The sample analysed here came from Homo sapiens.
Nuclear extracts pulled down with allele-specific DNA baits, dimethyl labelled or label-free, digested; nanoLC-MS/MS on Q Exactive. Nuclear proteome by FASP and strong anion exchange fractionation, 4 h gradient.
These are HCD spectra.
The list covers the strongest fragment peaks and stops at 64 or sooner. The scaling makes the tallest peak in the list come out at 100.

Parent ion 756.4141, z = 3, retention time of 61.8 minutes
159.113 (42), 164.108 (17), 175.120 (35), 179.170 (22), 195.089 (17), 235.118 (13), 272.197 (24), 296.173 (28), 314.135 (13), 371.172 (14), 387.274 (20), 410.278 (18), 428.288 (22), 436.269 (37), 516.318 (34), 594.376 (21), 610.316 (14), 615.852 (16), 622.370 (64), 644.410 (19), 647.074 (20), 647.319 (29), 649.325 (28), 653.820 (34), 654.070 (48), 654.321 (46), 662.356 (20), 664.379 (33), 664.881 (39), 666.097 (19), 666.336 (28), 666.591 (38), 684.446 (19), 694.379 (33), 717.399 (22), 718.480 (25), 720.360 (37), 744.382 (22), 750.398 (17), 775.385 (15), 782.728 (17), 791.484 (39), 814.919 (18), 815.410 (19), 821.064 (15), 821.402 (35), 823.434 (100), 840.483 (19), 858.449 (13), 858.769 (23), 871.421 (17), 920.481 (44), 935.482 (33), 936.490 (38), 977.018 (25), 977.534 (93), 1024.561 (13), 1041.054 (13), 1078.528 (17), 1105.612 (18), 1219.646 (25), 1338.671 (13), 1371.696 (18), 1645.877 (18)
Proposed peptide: SVKLGHPDTLNQGEFKELVR
Probability correct: 0.99
Modified residues: none; Elemental formula: C100H163N29O31; Calculated monoisotopic mass: 2266.2070 Da; Backbone bonds with an ion: 14 of 19; Protein's organism: Homo sapiens; Precursor neutral mass: 2266.220 Da
Ion assignments:
159.113 42 a2
164.108 17 unknown
175.120 35 y1
179.170 22 unknown
195.089 17 internal GH
235.118 13 internal HP
272.197 24 unknown
296.173 28 unknown
314.135 13 internal PDT
371.172 14 unknown
387.274 20 y3
410.278 18 b4-18
428.288 22 b4
436.269 37 internal KLGH
516.318 34 y4
594.376 21 a6
610.316 14 y10(2+)
615.852 16 unknown
622.370 64 b6
644.410 19 y5
647.074 20 unknown
647.319 29 unknown
649.325 28 unknown
653.820 34 unknown
654.070 48 unknown
654.321 46 unknown
662.356 20 unknown
664.379 33 unknown
664.881 39 unknown
666.097 19 unknown
666.336 28 unknown
666.591 38 unknown
684.446 19 unknown
694.379 33 y18(3+)
717.399 22 y12(2+)
718.480 25 unknown
720.360 37 unknown
744.382 22 unknown
750.398 17 precursor-18(3+)
775.385 15 unknown
782.728 17 unknown
791.484 39 y6
814.919 18 y14-17(2+)
815.410 19 unknown
821.064 15 unknown
821.402 35 unknown
823.434 100 y14(2+)
840.483 19 unknown
858.449 13 unknown
858.769 23 unknown
871.421 17 unknown
920.481 44 y16(2+)
935.482 33 b9
936.490 38 b9+i
977.018 25 y17(2+)
977.534 93 y8
1024.561 13 unknown
1041.054 13 y18(2+)
1078.528 17 unknown
1105.612 18 y9
1219.646 25 y10
1338.671 13 unknown
1371.696 18 unknown
1645.877 18 y14